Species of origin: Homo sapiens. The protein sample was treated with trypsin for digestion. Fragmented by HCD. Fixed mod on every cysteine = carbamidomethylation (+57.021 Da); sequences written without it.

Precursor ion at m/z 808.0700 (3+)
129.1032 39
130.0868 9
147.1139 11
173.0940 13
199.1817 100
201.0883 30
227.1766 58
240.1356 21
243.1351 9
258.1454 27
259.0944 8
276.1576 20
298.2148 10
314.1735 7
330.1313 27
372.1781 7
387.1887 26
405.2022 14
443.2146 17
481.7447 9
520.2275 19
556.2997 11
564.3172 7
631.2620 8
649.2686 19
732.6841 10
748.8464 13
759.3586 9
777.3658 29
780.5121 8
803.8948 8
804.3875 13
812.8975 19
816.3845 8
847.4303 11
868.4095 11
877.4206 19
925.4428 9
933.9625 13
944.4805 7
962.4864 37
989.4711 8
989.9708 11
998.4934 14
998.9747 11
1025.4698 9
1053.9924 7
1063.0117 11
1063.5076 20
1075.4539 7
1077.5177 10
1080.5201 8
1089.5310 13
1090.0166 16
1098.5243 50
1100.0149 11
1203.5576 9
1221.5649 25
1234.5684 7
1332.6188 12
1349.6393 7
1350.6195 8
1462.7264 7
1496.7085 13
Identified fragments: 147.1139 y(1) +K, 276.1576 y(2) +E, 405.2022 y(3) +E, 520.2275 y(4) +D, 649.2686 y(5) +E, 777.3658 y(6) +K, 962.4864 y(8) +GK, 481.7447 y(8)++, 1077.5177 y(9) +D, 1221.5649 y(11) +GS, 1349.6393 y(12) +Q, 1496.7085 y(13) +F, 748.8464 y(13)++, 812.8975 y(14)++ +K, 877.4206 y(15)++ +E, 933.9625 y(16)++ +I, 998.4934 y(17)++ +E, 1063.0117 y(18)++ +E, 1098.5243 y(19)++ +A, 732.6841 y(19)+++, 227.1766 b(2) +LL, 298.2148 b(3) +A, 556.2997 b(5) +EE, 129.1032 y(1)-H2O, 130.0868 y(1)-NH3, 258.1454 y(2)-H2O, 387.1887 y(3)-H2O, 631.2620 y(5)-H2O, 759.3586 y(6)-H2O, 944.4805 y(8)-H2O, 1203.5576 y(11)-H2O, 803.8948 y(14)-H2O++, 804.3875 y(14)-NH3++, 868.4095 y(15)-H2O++, 925.4428 y(16)-NH3++, 989.4711 y(17)-H2O++, 989.9708 y(17)-NH3++, 1053.9924 y(18)-H2O++, 1089.5310 y(19)-H2O++, 1090.0166 y(19)-NH3++, 199.1817 a(2), 173.0940 int(AE-CO), 201.0883 int(AE), 243.1351 int(EI), 259.0944 int(EE), 314.1735 int(LAE), 330.1313 int(AEE), 372.1781 int(EEI), 443.2146 int(LAEE), 1063.5076 y(18)++ isotope
Candidates:
#1 LLAEEIEKFQGSDGKKEDEEK - 0.90
Theoretical neutral mass: 2421.1911 Da
Precursor mass error: -1.2 ppm
Explained intensity: 87%
Backbone bonds with an ion: 17 of 20
Protein: KH domain-containing, RNA-binding, signal transduction-associated protein 2 (KHDRBS2, Q5VWX1)
Measured neutral mass: 2421.188 Da